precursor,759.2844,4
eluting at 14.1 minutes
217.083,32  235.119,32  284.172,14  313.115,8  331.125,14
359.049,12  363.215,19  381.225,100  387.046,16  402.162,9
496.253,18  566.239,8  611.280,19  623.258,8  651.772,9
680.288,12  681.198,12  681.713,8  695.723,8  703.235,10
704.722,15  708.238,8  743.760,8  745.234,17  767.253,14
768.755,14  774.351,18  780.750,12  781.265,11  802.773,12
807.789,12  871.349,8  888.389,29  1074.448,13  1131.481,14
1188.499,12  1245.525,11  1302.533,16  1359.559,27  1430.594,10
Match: TDNAGDQHGGGGGGGGGAGAAGGGGGGENYDDPHK plus an iron(III) ion in place of three protons (+52.911 Da), site not determined 90%
From protein: Heterogeneous nuclear ribonucleoprotein L (HNRNPL, P14866); Position in protein: 63-97; Precursor neutral mass: 3033.108 Da
Peaks accounted for:
ion	m/z
y2 +HK	284.172
y3 +P	381.225
y4 +D	496.253
y5 +D	611.280
y6 +Y	774.351
y7 +N	888.389
y9 +GE	1074.448
y10 +G	1131.481
y10²⁺	566.239
y11 +G	1188.499
y12 +G	1245.525
y12²⁺	623.258
y13 +G	1302.533
y13²⁺	651.772
y14 +G	1359.559
y14²⁺	680.288
y15 +A	1430.594
b2 +TD	217.083
b3 +N	331.125
b4 +A	402.162
b19²⁺	767.253
b20²⁺ +A	802.773
y3-H2O	363.215
y7-NH3	871.349
b3-H2O	313.115
int(PH)	235.119

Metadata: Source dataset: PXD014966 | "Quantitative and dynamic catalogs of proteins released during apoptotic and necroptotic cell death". Material from Homo sapiens was analysed. Conditions of this sample: treatment: vehicle (DMSO); time: 7 h; method: label-free. The sample was digested using trypsin. The experiment used HCD for fragmentation.